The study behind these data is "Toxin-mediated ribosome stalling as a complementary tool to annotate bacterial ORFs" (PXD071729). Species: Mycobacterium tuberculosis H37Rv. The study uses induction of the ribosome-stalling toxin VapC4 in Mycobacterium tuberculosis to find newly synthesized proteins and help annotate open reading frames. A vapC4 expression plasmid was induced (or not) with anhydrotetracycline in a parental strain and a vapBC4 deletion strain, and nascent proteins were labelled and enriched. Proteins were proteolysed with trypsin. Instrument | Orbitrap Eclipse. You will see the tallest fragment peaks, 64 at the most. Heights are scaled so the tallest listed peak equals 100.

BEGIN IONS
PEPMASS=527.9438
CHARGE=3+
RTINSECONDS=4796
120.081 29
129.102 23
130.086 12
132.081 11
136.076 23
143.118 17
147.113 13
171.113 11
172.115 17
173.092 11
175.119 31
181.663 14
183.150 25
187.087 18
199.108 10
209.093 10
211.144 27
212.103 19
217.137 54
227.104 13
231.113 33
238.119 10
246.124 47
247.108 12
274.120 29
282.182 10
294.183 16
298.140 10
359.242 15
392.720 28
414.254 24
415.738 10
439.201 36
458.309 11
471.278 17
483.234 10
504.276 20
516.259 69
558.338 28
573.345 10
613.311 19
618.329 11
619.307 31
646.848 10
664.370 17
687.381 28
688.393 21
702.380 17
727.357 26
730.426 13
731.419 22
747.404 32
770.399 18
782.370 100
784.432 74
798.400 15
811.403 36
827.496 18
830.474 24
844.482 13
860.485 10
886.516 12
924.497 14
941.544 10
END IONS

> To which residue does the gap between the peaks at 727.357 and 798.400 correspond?
They sit 71.043 apart, and that matches alanine (A) (residue mass 71.037).

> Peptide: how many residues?
Peptide length = 14 residues.

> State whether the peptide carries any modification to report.
Modifications to report: none.

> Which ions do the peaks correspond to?
120.081 (imm. F), 175.119 (y1), 298.140 (internal APE), 359.242 (y3), 392.720 (y7(2+)), 516.259 (b4), 558.338 (y5), 613.311 (b5), 687.381 (y6), 727.357 (b6), 770.399 (a7), 784.432 (y7), 798.400 (b7)

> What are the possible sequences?
* RFPDPNAPEAQAIR (confidence 0.99)